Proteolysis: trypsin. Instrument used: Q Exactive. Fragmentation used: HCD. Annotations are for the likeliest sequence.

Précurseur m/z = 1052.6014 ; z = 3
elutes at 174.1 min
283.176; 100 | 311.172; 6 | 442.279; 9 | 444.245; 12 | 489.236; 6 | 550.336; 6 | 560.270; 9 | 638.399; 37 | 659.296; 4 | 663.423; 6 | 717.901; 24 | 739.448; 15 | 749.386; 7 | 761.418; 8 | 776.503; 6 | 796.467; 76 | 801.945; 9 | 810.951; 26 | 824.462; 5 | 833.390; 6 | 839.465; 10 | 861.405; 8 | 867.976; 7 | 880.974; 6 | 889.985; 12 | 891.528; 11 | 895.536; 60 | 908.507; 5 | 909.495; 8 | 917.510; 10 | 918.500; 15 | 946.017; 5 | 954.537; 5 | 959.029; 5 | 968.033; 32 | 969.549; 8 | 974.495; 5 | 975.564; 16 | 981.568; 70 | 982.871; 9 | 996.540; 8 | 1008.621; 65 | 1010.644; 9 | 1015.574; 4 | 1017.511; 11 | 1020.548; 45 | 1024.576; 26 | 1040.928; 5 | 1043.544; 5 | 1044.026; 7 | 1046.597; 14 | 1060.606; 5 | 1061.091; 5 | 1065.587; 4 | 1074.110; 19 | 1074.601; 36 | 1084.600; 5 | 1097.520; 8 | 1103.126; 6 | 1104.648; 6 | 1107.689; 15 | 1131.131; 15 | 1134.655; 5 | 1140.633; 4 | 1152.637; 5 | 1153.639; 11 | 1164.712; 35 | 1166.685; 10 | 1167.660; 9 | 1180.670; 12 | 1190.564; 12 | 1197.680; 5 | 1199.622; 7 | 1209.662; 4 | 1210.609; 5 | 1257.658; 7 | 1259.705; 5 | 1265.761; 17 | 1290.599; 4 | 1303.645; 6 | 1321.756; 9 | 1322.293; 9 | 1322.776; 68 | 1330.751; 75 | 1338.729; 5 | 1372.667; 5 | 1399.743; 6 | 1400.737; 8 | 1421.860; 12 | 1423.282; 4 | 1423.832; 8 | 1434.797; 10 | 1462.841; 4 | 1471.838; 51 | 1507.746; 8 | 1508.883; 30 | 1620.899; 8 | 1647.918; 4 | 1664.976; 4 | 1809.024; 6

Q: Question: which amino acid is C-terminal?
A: Arginine (R).

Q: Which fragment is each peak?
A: 283.176 a3; 796.467 y8; 1330.751 y28^2+; 981.568 y31^3+; 1322.776 y14; 1008.621 y10; 895.536 y9; 1471.838 y31^2+; 638.399 y6; 1164.712 y12; 1508.883 y16; 1265.761 y13; 739.448 y7; 1107.689 y11; 1131.131 b24^2+; 1046.597 prec-18^3+; 1421.860 y15; 1180.670 b25^2+; 1434.797 b31^2+; 917.510 b19^2+; 442.279 y4; 1321.756 y28-18^2+; 996.540 b21^2+; 867.976 b18^2+; 1809.024 y20; 1104.648 b11; 550.336 internal PGKPGL; 311.172 b3; 824.462 b17^2+; 1259.705 b27^2+; 946.017 b20^2+; 908.507 b19-18^2+; 1140.633 y24^2+; 1664.976 y18; 1647.918 b17; 1065.587 b23-18^2+; 1462.841 y31-18^2+

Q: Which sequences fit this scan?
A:
#1 NVPGKPGLLLDKDGSGVSVGTGVIVGTPVGPLR	0.98